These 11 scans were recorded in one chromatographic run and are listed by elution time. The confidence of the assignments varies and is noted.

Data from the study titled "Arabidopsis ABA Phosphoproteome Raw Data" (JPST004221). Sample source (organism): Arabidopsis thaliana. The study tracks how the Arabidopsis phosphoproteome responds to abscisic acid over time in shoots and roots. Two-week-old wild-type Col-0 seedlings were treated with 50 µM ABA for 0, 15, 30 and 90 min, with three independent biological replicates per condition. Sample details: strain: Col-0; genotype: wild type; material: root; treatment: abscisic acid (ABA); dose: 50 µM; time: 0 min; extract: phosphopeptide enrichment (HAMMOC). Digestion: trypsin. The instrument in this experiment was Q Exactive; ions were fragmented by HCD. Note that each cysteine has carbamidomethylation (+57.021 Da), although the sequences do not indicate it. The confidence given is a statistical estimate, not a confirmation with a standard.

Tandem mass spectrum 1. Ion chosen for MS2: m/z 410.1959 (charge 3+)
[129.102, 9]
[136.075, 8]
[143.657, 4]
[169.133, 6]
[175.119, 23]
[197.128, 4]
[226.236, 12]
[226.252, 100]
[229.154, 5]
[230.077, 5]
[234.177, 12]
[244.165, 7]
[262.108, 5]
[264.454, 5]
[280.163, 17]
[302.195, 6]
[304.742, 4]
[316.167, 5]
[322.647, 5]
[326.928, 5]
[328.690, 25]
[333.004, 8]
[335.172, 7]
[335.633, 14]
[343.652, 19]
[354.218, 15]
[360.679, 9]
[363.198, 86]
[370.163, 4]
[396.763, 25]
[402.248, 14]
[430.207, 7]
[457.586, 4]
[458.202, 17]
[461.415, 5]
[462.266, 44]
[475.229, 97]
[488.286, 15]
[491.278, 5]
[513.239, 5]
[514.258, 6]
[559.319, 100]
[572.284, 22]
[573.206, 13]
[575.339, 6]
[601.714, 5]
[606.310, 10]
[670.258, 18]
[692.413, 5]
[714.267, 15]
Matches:
1) KNS[Phospho]YPPVSTR | very strong
Annotation: imm. Y at 136.075, int. PV-CO at 169.133, y1 at 175.119, int. PV at 197.128, y5(2+) at 280.163, y6(2+) at 328.690, b6-H3PO4(2+) at 335.172, b5(2+) at 335.633, y3 at 363.198, y4 at 462.266, b4-H3PO4 at 475.229, y5 at 559.319, b5-H3PO4 at 572.284, b4 at 573.206, b5 at 670.258

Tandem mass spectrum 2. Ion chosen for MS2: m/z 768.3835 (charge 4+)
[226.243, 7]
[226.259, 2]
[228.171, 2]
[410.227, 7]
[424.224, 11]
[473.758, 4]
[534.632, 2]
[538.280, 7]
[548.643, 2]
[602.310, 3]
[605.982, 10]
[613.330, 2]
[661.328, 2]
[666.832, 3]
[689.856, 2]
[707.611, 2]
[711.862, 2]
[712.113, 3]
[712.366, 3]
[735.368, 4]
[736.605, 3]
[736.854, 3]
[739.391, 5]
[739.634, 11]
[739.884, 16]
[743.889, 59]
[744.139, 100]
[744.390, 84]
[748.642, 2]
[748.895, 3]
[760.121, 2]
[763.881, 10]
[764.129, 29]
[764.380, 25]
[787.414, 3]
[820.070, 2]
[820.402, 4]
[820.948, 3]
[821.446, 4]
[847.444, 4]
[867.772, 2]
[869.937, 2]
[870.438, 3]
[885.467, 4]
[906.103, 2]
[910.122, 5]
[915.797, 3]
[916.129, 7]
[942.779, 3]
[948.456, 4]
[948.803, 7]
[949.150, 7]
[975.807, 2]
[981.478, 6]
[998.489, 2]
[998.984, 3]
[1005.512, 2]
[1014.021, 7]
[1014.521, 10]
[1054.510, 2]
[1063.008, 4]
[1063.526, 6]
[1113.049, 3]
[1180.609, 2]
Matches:
1) KVQEQPHVEQESAFSTRPS[Phospho]PARPVSAK | very weak
2) KVQEQPHVEQESAFSTRPSPARPVS[Phospho]AK | very weak
3) KVQEQPHVEQES[Phospho]AFSTRPSPARPVSAK | very weak
4) KVQEQPHVEQESAFS[Phospho]TRPSPARPVSAK | very weak
Annotation (best match): b2 at 228.171, b7(2+) at 424.224, b8(2+) at 473.758, b9(2+) at 538.280, b10(2+) at 602.310, b5 at 613.330, b17(3+) at 661.328, b11(2+) at 666.832, b13-H2O(2+) at 736.854, p-H3PO4(4+) at 743.889, p-H3PO4(4+) M+1 at 744.139, p-H3PO4(4+) M+2 at 744.390, p-H2O(4+) at 763.881, p-NH3(4+) at 764.129, p-NH3(4+) M+1 at 764.380, y22(3+) at 820.070, y22(3+) M+1 at 820.402, y16-H3PO4(2+) at 820.948, y16-H3PO4(2+) M+1 at 821.446, b7 at 847.444, y16(2+) at 869.937, y16(2+) M+1 at 870.438, y17-H3PO4(2+) at 885.467, y25(3+) at 948.456, y26(3+) at 981.478, y18(2+) at 998.489, y18(2+) M+1 at 998.984, y19-H3PO4(2+) at 1014.021, y19-H3PO4(2+) M+1 at 1014.521, y19(2+) at 1063.008, y22-H3PO4(2+) at 1180.609

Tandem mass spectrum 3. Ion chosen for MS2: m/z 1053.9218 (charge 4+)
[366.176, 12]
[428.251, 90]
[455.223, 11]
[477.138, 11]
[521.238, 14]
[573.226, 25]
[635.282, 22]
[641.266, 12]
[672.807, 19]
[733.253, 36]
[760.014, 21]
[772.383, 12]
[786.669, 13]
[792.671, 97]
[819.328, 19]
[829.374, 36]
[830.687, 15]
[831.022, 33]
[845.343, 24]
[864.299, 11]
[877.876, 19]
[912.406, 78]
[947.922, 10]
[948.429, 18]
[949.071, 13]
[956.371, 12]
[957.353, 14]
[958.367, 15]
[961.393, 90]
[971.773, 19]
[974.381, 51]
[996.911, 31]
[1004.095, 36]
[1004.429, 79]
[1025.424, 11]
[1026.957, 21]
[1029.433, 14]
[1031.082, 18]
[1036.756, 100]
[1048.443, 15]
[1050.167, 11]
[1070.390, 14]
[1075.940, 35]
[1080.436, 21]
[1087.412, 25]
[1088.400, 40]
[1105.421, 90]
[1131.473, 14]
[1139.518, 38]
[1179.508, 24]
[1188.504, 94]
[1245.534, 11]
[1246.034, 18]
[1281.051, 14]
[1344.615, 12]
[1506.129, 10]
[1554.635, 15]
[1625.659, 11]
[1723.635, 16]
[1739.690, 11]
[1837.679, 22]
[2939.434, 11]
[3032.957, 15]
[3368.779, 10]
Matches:
1) SQNQDSGQEMPS[Phospho]PDAANPQSAAPS[Phospho]PTDGDREDQSEPPSK | strong
Annotation: y4 at 428.251, int. PQSAA at 455.223, int. PS[Phospho]PD at 477.138, b5 at 573.226, y11-H2O(2+) at 635.282, y17(3+) at 641.266, y12(2+) at 672.807, y7 at 772.383, y22(3+) at 792.671, y15(2+) at 829.374, y23(3+) at 830.687, y23(3+) M+1 at 831.022, b8 at 845.343, y17-H3PO4(2+) at 912.406, y18-H3PO4(2+) at 947.922, y18-H3PO4(2+) M+1 at 948.429, b9-H2O at 956.371, b9-NH3 at 957.353, y17(2+) at 961.393, b9 at 974.381, y18(2+) at 996.911, y20-H3PO4(2+) at 1026.957, p-H3PO4(4+) at 1029.433, y29(3+) at 1036.756, y20(2+) at 1075.940, y30(3+) at 1080.436, b10-H2O at 1087.412, b10-NH3 at 1088.400, b10 at 1105.421, y21-NH3(2+) at 1131.473, y22-H3PO4(2+) at 1139.518, y22-H2O(2+) at 1179.508, y22(2+) at 1188.504, y23(2+) at 1245.534, y23(2+) M+1 at 1246.034, y24(2+) at 1281.051, y12 at 1344.615, y29(2+) at 1554.635, b16-H3PO4 at 1625.659, b16 at 1723.635, b17-H3PO4 at 1739.690, b17 at 1837.679

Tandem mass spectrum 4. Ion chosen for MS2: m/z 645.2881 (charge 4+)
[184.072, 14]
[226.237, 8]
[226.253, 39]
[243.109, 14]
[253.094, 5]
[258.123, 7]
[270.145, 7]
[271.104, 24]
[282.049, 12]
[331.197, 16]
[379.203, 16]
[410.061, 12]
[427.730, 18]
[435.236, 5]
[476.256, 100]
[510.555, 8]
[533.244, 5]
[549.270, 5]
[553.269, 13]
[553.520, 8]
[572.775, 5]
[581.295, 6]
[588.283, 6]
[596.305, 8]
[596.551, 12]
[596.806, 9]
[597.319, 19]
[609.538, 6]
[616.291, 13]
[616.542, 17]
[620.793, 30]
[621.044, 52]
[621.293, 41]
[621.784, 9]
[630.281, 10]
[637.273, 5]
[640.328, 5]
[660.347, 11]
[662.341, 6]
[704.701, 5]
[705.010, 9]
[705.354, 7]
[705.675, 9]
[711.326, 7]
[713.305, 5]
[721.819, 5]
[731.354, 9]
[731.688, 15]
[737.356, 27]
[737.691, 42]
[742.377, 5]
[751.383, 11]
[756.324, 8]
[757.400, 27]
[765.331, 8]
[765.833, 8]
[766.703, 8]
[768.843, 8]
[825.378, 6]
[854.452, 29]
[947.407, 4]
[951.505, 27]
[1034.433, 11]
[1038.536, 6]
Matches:
1) NS[Phospho]SPPS[Phospho]PLHPAASHSPPPPQPYR | weak
2) NSS[Phospho]PPS[Phospho]PLHPAASHSPPPPQPYR | very weak
3) NS[Phospho]SPPSPLHPAAS[Phospho]HSPPPPQPYR | very weak
4) NSS[Phospho]PPSPLHPAAS[Phospho]HSPPPPQPYR | very weak
Annotation (best match): b2-H3PO4 at 184.072, b3-H3PO4 at 271.104, b2 at 282.049, y6(2+) at 379.203, y7(2+) at 427.730, y3 at 435.236, y8(2+) at 476.256, y20(4+) at 553.269, y20(4+) M+1 at 553.520, p-H3PO4(4+) at 620.793, p-H3PO4(4+) M+1 at 621.044, p-H3PO4(4+) M+2 at 621.293, y5 at 660.347, y19(3+) at 705.010, b14-H3PO4(2+) at 721.819, y20(3+) at 737.356, y20(3+) M+1 at 737.691, y14-H2O(2+) at 742.377, y14(2+) at 751.383, y6 at 757.400, b15-H3PO4(2+) at 765.331, b15-H3PO4(2+) M+1 at 765.833, y7 at 854.452, y8 at 951.505, y9 at 1038.536

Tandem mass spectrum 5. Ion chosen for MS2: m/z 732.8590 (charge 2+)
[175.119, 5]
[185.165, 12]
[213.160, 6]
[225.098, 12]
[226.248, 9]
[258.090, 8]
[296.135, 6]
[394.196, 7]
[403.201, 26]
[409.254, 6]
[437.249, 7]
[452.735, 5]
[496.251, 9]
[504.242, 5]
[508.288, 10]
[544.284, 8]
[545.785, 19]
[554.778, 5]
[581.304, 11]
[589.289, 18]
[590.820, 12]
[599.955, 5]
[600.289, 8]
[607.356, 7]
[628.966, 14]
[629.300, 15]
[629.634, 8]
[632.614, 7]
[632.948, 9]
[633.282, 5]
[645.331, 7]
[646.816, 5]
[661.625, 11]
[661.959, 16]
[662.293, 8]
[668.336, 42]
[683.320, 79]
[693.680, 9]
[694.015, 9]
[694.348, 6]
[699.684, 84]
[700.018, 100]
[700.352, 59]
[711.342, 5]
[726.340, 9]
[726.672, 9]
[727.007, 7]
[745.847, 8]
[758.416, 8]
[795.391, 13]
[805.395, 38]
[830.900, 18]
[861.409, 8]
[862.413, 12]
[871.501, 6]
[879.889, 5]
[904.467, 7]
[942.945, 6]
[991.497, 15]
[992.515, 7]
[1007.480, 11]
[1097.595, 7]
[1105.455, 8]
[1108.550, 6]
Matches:
1) VST[Phospho]PEILTPSGQR | strong
Annotation: y1 at 175.119, y5 at 544.284, y11-H3PO4(2+) at 590.820, y6 at 645.331, y12(2+) at 683.320, y7 at 758.416, y8 at 871.501, y10 at 1097.595

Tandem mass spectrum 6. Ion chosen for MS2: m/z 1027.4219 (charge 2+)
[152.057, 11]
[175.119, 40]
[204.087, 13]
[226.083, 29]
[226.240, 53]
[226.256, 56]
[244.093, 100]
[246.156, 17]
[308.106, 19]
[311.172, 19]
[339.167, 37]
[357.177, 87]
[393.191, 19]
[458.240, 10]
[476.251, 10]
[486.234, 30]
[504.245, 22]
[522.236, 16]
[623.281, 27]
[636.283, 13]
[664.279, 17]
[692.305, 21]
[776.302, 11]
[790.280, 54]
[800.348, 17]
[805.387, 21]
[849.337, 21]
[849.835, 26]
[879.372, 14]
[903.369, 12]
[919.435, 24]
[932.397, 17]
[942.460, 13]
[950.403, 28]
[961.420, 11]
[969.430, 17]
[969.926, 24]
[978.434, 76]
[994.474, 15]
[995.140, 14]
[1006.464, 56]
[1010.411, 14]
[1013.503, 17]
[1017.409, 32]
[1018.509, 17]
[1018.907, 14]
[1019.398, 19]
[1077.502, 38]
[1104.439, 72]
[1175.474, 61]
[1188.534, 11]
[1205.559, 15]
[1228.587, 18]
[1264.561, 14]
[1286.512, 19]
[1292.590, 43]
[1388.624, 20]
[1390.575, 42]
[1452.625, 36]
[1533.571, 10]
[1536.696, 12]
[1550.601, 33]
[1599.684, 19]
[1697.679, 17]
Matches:
1) ENIFCSQASNLS[Phospho]TEM[Oxidation]AR | strong
2) ENIFCSQASNLST[Phospho]EM[Oxidation]AR | very weak
Annotation (best match): y1 at 175.119, b2-H2O at 226.083, b2 at 244.093, y2 at 246.156, int. FC at 308.106, b3-H2O at 339.167, b3 at 357.177, y3 at 393.191, a4 at 476.251, b4-H2O at 486.234, b4 at 504.245, y4 at 522.236, y5 at 623.281, a5 at 636.283, b5 at 664.279, y6-H3PO4 at 692.305, y6 at 790.280, y14-H3PO4(2+) at 800.348, y7-H3PO4 at 805.387, y14(2+) at 849.337, y14(2+) M+1 at 849.835, b7 at 879.372, y7 at 903.369, y8-H3PO4 at 919.435, b8-H2O at 932.397, b8 at 950.403, p-H3PO4(2+) at 978.434, y9-H3PO4 at 1006.464, y8 at 1017.409, p-NH3(2+) at 1018.907, y10-H3PO4 at 1077.502, y9 at 1104.439, y10 at 1175.474, y11-H3PO4 at 1205.559, b11 at 1264.561, y11-NH3 at 1286.512, y12-H3PO4 at 1292.590, y12 at 1390.575, y13-H3PO4 at 1452.625, y13-NH3 at 1533.571, y13 at 1550.601, y14-H3PO4 at 1599.684, y14 at 1697.679

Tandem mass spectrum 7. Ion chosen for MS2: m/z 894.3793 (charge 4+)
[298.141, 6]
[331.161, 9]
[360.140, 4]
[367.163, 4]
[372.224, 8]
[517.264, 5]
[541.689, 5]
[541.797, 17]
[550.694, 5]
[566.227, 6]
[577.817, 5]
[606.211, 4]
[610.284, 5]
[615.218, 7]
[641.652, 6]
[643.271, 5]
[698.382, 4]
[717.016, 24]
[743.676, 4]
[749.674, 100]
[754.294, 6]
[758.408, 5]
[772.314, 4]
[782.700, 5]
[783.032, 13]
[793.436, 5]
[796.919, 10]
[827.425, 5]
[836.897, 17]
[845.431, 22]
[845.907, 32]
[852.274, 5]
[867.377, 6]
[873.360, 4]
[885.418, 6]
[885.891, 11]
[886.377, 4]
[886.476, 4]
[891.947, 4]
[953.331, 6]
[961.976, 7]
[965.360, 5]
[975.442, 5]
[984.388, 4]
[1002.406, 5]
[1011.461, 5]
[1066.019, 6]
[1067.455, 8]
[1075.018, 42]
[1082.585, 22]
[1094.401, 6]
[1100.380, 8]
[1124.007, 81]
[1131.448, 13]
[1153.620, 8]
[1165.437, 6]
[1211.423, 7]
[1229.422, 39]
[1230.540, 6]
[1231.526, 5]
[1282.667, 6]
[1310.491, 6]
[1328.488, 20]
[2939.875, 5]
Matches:
1) T[Phospho]GGNTETETEEVPEAS[Phospho]EEEIEAPVQEEKPQK | moderate
2) TGGNT[Phospho]ETETEEVPEAS[Phospho]EEEIEAPVQEEKPQK | very weak
3) TGGNTET[Phospho]ETEEVPEAS[Phospho]EEEIEAPVQEEKPQK | very weak
Annotation (best match): int. PEA at 298.141, int. ETE at 360.140, y3 at 372.224, y9(2+) at 541.797, b7-H3PO4 at 643.271, y12(2+) at 698.382, y19(3+) at 749.674, y6 at 758.408, b8-H3PO4 at 772.314, y20(3+) at 782.700, y20(3+) M+1 at 783.032, y14(2+) at 827.425, b8-H2O at 852.274, b9-H3PO4 at 873.360, y15(2+) at 891.947, b9-H2O at 953.331, y17-H3PO4(2+) at 961.976, y16(2+) at 975.442, b10-H3PO4 at 1002.406, y19-H3PO4(2+) at 1075.018, y9 at 1082.585, b10 at 1100.380, y19(2+) at 1124.007, b11-H3PO4 at 1131.448, y10 at 1153.620, b11 at 1229.422, y11 at 1282.667, b12-H2O at 1310.491, b12 at 1328.488

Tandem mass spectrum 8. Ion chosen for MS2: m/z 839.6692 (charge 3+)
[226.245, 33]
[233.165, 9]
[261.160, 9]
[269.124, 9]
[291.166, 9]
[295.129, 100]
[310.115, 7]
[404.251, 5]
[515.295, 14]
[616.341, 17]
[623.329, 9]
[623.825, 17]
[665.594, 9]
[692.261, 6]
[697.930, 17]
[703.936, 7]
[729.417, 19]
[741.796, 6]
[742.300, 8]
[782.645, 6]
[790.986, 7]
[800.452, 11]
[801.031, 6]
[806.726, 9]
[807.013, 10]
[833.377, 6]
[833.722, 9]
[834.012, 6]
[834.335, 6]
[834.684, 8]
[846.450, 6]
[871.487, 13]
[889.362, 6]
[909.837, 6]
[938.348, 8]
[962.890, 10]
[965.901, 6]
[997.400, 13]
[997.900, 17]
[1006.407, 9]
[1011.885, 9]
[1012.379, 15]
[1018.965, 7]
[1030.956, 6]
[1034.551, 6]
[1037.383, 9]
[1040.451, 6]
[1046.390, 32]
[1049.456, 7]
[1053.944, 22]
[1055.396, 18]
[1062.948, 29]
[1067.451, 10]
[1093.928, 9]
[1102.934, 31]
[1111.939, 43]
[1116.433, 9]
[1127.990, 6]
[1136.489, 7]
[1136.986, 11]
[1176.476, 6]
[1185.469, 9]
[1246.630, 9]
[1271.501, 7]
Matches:
1) ATNPDSNGS[Phospho]S[Phospho]HGTGLDMVTPVSGR | very weak
2) ATNPDS[Phospho]NGSS[Phospho]HGTGLDMVTPVSGR | very weak
3) ATNPDSNGSS[Phospho]HGT[Phospho]GLDMVTPVSGR | very weak
4) AT[Phospho]NPDS[Phospho]NGSSHGTGLDMVTPVSGR | very weak
Annotation (best match): b3-H2O at 269.124, y5 at 515.295, y6 at 616.341, p-H3PO4(3+) at 807.013, p-NH3(3+) at 834.012, y8 at 846.450

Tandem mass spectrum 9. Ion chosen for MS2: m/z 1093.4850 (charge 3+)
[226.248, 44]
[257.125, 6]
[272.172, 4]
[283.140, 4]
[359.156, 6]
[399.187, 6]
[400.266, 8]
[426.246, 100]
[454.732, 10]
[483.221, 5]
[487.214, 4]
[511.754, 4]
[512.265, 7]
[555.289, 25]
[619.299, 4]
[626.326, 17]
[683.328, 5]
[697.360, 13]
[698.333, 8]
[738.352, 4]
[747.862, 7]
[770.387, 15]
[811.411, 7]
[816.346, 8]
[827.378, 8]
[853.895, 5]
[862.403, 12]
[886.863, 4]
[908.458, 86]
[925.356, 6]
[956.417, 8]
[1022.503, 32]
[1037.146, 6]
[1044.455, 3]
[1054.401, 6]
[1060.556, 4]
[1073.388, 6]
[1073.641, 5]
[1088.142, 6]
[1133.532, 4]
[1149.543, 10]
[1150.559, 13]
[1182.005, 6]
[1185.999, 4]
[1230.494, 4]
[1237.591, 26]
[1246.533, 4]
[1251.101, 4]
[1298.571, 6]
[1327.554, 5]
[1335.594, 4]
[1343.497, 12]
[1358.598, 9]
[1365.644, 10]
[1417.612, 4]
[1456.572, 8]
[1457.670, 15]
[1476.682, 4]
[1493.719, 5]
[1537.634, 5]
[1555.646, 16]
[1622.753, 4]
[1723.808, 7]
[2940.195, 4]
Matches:
1) ISES[Phospho]LGEEESSDLVTEQQSQNPNAAEPGPR | weak
2) IS[Phospho]ESLGEEESSDLVTEQQSQNPNAAEPGPR | weak
Annotation (best match): int. QQ at 257.125, y2 at 272.172, int. PNA at 283.140, int. TEQ at 359.156, b4-H3PO4 at 399.187, y4 at 426.246, y9(2+) at 454.732, int. PNAAE at 483.221, int. TEQQ at 487.214, y10(2+) at 511.754, y5 at 555.289, y12(2+) at 619.299, y6 at 626.326, y13(2+) at 683.328, y7 at 697.360, b7-H3PO4 at 698.333, y14-H2O(2+) at 738.352, y8 at 811.411, b8-H3PO4 at 827.378, y16-NH3(2+) at 853.895, y16(2+) at 862.403, y9 at 908.458, b8 at 925.356, b9-H3PO4 at 956.417, y10 at 1022.503, b9 at 1054.401, y11-NH3 at 1133.532, y11 at 1150.559, y12 at 1237.591, b12 at 1343.497, b13-H3PO4 at 1358.598, y13 at 1365.644, b13 at 1456.572, b14-H3PO4 at 1457.670, y14-NH3 at 1476.682, y14 at 1493.719, b14-H2O at 1537.634, b14 at 1555.646, y15 at 1622.753, y16 at 1723.808

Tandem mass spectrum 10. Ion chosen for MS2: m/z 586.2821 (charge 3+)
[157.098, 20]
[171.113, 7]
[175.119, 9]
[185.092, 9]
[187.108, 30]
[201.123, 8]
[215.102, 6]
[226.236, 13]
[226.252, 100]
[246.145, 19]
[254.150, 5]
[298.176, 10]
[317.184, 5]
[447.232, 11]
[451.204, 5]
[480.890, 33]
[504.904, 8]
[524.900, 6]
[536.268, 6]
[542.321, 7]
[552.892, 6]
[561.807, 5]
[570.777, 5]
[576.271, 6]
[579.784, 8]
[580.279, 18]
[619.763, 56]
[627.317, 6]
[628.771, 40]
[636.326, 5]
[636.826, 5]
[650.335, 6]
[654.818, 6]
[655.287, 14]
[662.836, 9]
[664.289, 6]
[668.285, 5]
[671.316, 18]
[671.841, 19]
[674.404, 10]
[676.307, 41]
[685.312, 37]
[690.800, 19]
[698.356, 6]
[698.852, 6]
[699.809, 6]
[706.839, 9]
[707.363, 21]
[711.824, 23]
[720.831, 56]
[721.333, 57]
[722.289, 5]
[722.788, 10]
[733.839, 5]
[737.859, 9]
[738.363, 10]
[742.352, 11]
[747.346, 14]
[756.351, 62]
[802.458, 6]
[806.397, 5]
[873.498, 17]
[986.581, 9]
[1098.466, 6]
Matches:
1) RS[Phospho]KSELEGMASIAAVGA | weak
2) RSKS[Phospho]ELEGMASIAAVGA | weak
Annotation (best match): int. VG at 157.098, int. AV at 171.113, int. SI at 201.123, y3 at 246.145, y4 at 317.184, b10-H3PO4(2+) at 536.268, b11-H3PO4(2+) at 579.784, p-H2O(3+) at 580.279, b11-H2O(2+) at 619.763, b11(2+) at 628.771, b12-H3PO4(2+) at 636.326, b12-H3PO4(2+) M+1 at 636.826, b13-H3PO4(2+) at 671.841, b12-H2O(2+) at 676.307, b12(2+) at 685.312, b14-H3PO4(2+) at 707.363, b13-H2O(2+) at 711.824, b13(2+) at 720.831, b13(2+) M+1 at 721.333, b14-H2O(2+) at 747.346, b14(2+) at 756.351, b9 at 1098.466

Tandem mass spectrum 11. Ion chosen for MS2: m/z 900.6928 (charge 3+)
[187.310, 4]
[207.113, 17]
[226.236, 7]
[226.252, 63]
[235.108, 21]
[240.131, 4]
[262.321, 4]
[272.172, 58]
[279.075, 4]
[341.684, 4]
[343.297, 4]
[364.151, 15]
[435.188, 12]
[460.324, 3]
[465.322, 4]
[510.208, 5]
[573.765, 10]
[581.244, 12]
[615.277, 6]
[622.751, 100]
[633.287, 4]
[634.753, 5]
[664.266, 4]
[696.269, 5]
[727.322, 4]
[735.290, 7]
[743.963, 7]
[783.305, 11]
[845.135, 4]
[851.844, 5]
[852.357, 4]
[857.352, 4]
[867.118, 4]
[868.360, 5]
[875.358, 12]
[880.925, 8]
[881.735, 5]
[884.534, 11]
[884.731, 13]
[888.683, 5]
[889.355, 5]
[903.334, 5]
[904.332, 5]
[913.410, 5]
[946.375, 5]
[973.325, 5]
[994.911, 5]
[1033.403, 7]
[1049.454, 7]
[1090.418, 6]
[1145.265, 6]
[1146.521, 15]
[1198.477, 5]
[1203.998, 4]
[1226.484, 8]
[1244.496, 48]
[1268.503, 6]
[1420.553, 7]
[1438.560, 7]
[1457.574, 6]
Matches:
1) AYEAPTPGS[Phospho]GWASTPGGSYSDAGT[Phospho]PR | moderate
2) AYEAPT[Phospho]PGSGWASTPGGSYSDAGT[Phospho]PR | very weak
Annotation (best match): a2 at 207.113, b2 at 235.108, y2 at 272.172, int. T[Phospho]P at 279.075, b3 at 364.151, b4 at 435.188, y4 at 510.208, y12-H3PO4(2+) at 573.765, y5 at 581.244, b6-H2O at 615.277, y12(2+) at 622.751, b6 at 633.287, y13-H2O(2+) at 664.266, y6 at 696.269, y7 at 783.305, b10-H3PO4 at 913.410, y8 at 946.375, y9 at 1033.403, y10 at 1090.418, y12-H3PO4 at 1146.521, y12-H2O at 1226.484, y12 at 1244.496, b12 at 1268.503, b14-H2O at 1438.560